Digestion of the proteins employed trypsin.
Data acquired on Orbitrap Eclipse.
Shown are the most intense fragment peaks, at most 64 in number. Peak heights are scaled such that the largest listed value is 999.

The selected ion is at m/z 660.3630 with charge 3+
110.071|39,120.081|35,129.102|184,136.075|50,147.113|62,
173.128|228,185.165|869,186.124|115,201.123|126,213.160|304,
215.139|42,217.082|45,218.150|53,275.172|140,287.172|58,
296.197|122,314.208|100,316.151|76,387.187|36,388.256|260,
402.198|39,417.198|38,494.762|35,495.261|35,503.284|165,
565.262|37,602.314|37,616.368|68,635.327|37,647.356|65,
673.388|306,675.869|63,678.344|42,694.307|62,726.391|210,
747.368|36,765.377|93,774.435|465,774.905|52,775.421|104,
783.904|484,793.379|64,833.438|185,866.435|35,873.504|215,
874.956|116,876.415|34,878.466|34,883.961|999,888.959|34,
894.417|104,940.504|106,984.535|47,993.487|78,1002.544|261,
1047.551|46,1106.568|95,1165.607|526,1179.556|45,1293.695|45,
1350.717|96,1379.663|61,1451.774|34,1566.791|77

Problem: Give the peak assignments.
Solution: 129.10: y1-18; 136.08: Imm-Y; 147.11: y1; 185.17: a2; 186.12: int GK; 201.12: y2-17; 213.16: b2; 215.14: int IT; 217.08: int DT; 218.15: y2; 275.17: y3; 287.17: int TGK; 296.20: b3-18; 314.21: b3; 316.15: int TVD; 387.19: int EVTG; 388.26: y4; 402.20: int DTGK; 417.20: int TVDT; 503.28: y5; 616.37: y6; 647.36: y12^2+; 673.39: y7; 675.87: y13^2+; 726.39: y14^2+; 774.44: y8; 774.91: y15-18^2+; 783.90: y15^2+; 833.44: y16^2+; 873.50: y9; 874.96: y17-18^2+; 883.96: y17^2+; 940.50: y18^2+; 984.54: y10-18; 1002.54: y10; 1106.57: b10; 1165.61: y11; 1293.70: y12; 1350.72: y13; 1451.77: y14; 1566.79: y15

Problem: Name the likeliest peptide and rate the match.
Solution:
- VITVDTGKYEVTGIDLGAK (almost certain, 99%)

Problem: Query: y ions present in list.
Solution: y1, y2, y3, y4, y5, y6, y7, y8, y9, y10, y11, y12, y13, y14, y15, y16, y17 and y18.

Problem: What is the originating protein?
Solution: Transmembrane protein (TGME49_226580, S8G616), residues 269 to 287.

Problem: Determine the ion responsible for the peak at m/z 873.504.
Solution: The identity of the m/z 873.504 peak is y9: the last 9 residues (VTGIDLGAK), charge 1+.

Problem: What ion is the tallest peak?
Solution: m/z 883.961 is identified as y17^2+, representing the last 17 residues (TVDTGKYEVTGIDLGAK), charge 2+.